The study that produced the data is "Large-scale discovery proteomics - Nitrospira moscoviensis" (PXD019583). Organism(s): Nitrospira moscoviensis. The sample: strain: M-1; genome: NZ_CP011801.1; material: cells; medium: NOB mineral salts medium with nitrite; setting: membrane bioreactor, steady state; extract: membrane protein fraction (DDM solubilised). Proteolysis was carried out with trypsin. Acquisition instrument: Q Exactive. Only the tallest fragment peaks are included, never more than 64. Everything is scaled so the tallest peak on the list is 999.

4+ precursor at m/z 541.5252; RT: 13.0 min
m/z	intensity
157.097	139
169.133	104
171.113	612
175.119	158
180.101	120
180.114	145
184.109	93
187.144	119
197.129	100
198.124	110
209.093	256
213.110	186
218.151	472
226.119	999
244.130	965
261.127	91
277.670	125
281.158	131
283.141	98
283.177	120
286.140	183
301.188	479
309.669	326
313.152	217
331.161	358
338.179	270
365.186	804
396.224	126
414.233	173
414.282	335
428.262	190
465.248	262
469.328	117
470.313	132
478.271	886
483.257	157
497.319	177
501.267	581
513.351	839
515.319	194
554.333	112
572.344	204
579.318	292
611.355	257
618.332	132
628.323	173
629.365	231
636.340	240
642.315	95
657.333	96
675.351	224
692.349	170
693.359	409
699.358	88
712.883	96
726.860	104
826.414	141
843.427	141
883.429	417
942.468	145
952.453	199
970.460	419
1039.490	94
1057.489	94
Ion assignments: 218.15 -> y2 +AK, 365.19 -> y3 +M[Oxidation], 478.27 -> y4 +L, 579.32 -> y5 +T, 636.34 -> y6 +G, 693.36 -> y7 +G, 675.35 -> y14(2+), 171.11 -> b2 +GL, 286.14 -> b3 +D, 414.23 -> b4 +K, 501.27 -> b5 +S, 628.32 -> b12(2+), 692.35 -> b14(2+) +AG, 301.19 -> y3-64, 515.32 -> y5-64, 281.16 -> y5-18(2+), 572.34 -> y6-64, 618.33 -> y6-18, 309.67 -> y6-18(2+), 629.37 -> y7-64, 338.18 -> y7-18(2+), 396.22 -> b4-18, 483.26 -> b5-18, 726.86 -> b15-18(2+), 313.15 -> int DKS-18, 331.16 -> int DKS
Best hit: GLDKSPSEERVGAGSGGTLM[Oxidation]AK (99%)
Modified residues: oxidation on M20; Calculated mass: 2162.0637 Da; Precursor error: +3.7 ppm; Bond coverage: 13 of 21; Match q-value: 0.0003